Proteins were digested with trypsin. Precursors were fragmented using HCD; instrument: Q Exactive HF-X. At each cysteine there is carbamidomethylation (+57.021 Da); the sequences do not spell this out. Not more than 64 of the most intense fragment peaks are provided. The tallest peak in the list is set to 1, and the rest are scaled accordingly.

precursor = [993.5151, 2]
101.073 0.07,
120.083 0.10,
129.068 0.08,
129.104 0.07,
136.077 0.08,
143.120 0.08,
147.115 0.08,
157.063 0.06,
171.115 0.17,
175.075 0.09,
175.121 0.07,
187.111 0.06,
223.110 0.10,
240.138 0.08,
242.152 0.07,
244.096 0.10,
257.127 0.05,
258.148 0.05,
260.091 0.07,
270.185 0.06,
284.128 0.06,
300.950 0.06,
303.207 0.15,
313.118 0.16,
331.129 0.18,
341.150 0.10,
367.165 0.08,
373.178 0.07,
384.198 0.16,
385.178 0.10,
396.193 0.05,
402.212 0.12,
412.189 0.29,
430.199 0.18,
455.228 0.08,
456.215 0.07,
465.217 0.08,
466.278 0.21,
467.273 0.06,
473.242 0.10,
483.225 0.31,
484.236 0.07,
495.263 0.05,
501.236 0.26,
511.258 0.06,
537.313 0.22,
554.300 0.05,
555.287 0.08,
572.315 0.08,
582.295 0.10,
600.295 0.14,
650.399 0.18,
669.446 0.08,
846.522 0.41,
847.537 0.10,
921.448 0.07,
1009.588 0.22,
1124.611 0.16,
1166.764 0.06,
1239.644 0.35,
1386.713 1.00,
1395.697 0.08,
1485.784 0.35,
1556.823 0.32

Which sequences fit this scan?
AGN[+0.9840]SVAVFDDYPVLAYGVK (confidence 98%)

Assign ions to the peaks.
101.073,a2
120.083,imm F
129.068,b2
129.104,y1-H2O
136.077,imm Y
143.120,int VA-CO
147.115,y1
171.115,int VA
187.111,int SV
240.138,int SVA-H2O
244.096,b3
258.148,int SVA
260.091,int GN[+0.9840]S
270.185,int VAV
303.207,y3
313.118,b4-H2O
331.129,b4
373.178,int N[+0.9840]SVA
412.189,b5-H2O
430.199,b5
466.278,y4
473.242,a6
483.225,b6-H2O
501.236,b6
537.313,y5
554.300,y10-NH3++
582.295,b7-H2O
650.399,y6
846.522,y8
1009.588,y9
1124.611,y10
1239.644,y11
1386.713,y12
1485.784,y13
1556.823,y14